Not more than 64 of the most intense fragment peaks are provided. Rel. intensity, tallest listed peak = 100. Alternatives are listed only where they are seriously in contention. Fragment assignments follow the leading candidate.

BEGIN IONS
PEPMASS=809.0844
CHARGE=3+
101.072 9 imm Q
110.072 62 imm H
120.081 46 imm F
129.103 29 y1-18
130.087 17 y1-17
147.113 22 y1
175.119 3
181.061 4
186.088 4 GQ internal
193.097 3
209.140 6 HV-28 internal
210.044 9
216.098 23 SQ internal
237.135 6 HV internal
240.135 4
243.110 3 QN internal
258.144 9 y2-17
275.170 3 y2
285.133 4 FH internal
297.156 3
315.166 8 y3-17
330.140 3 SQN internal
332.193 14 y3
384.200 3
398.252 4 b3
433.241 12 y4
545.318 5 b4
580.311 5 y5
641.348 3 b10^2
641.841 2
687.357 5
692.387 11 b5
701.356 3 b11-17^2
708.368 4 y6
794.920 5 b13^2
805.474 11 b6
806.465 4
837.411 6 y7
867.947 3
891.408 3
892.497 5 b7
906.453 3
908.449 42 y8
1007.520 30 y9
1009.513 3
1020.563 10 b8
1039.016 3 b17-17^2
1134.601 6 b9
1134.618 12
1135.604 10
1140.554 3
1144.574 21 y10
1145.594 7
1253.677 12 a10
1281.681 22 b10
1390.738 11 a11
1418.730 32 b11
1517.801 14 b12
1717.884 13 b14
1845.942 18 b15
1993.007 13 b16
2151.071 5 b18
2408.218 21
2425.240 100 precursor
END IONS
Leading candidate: RIQFFLSQNFHVAEQFTGQK (0.99)
Modified residues: none; Share of listed intensity explained: 87%; Cleavages seen: 17 of 19; Protein match: ATP synthase subunit beta (atpD, P37809); Location: 405-424; Protein's organism: Bacillus subtilis; Neutral mass: 2424.231 Da; Order not shown by the fragments: R1-Q3

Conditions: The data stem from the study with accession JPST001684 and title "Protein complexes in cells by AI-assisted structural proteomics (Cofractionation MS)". Derived from Bacillus subtilis subsp. subtilis str. 168. Recorded for this sample: strain: 168. The peptides result from digestion with trypsin. Spectrometer: Q Exactive.